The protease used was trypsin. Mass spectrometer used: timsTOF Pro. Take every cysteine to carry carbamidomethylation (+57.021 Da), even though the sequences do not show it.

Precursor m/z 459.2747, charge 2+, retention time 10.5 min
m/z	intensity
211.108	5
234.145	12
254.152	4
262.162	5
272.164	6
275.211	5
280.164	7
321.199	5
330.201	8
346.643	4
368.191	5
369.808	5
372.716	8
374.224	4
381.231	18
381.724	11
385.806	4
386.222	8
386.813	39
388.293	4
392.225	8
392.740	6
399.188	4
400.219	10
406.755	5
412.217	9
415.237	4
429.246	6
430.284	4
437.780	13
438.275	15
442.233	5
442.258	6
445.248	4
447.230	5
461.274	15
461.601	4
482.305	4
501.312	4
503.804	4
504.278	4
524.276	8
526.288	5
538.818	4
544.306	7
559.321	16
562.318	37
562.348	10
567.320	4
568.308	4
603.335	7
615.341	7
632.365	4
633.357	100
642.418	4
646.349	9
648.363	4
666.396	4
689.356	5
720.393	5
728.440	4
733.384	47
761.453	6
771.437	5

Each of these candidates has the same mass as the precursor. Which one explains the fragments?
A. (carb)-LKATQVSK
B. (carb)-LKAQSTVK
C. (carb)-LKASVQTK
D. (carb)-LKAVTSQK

Answer A: (carb)-LKATQVSK. Tally of matched b and y ions: 8 for A, 6 for B, 6 for C and 6 for D.

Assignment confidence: 90%
Interpreted peaks: y(2) 234.15 | y(4) 461.27 | y(5) 562.32 | y(6) 633.36 | y(7) 761.45 | y(7)²⁺ 381.23 | b(7) 771.44 | b(7)²⁺ 386.22 | y(5)-H2O 544.31 | y(6)-H2O 615.34 | y(7)-NH3²⁺ 372.72 | b(5)-H2O 567.32 | b(5)-NH3 568.31 | b(6)-H2O 666.40 | ATQV internal 400.22 | KATQ internal 429.25